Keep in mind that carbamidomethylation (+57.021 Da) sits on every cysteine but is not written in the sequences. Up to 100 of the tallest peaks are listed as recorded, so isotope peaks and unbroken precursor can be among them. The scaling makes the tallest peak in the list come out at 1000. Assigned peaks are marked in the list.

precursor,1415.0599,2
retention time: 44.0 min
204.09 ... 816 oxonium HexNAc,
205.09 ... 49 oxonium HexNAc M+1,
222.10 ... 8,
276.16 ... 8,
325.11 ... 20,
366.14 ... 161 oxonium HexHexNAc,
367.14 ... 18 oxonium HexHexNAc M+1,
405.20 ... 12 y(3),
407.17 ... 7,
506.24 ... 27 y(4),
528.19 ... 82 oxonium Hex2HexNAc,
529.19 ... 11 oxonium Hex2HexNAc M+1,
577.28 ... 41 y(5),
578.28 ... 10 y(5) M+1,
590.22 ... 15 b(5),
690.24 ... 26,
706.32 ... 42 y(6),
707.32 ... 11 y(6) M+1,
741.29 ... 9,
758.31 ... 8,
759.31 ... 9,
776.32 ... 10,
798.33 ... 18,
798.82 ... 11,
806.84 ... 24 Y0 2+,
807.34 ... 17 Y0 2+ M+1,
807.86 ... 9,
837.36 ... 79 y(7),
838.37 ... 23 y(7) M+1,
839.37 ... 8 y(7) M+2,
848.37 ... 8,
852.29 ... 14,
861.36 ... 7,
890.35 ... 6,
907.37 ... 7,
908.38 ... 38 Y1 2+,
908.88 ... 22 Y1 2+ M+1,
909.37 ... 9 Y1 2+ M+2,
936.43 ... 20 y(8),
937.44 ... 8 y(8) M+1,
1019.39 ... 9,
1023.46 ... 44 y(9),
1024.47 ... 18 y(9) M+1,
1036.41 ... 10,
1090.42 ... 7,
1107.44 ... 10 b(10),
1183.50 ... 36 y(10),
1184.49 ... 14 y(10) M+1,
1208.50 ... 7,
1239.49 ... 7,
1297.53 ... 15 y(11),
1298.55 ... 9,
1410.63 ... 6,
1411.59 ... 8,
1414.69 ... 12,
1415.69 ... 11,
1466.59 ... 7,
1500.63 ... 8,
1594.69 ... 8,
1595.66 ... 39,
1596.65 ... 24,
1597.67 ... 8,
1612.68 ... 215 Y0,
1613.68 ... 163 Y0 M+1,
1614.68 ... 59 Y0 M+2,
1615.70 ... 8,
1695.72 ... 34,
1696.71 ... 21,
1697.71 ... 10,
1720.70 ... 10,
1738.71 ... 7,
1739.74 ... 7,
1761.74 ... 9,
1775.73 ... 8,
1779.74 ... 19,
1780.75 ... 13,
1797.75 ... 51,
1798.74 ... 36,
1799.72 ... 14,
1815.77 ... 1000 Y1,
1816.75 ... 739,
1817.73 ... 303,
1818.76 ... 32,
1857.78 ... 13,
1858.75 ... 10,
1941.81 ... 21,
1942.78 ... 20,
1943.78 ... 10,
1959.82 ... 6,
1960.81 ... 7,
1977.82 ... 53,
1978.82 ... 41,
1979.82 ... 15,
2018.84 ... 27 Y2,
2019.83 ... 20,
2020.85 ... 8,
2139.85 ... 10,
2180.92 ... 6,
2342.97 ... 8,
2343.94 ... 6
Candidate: SDIN(HexNAc2Hex5)CSVMEATEEK [fairly high]
Chemical formula: C109H181N19O63S2 | Bond coverage: 9 of 13 | Measured neutral mass: 2828.105 Da | Residues the ladder does not order: S1-I3, E12-K14

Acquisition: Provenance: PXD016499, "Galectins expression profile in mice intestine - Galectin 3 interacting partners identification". Origin (species): Mus musculus. Conditions of this sample: strain: C57BL/6; material: jejunum enterocytes. Cleaved with trypsin. Precursors were fragmented using HCD.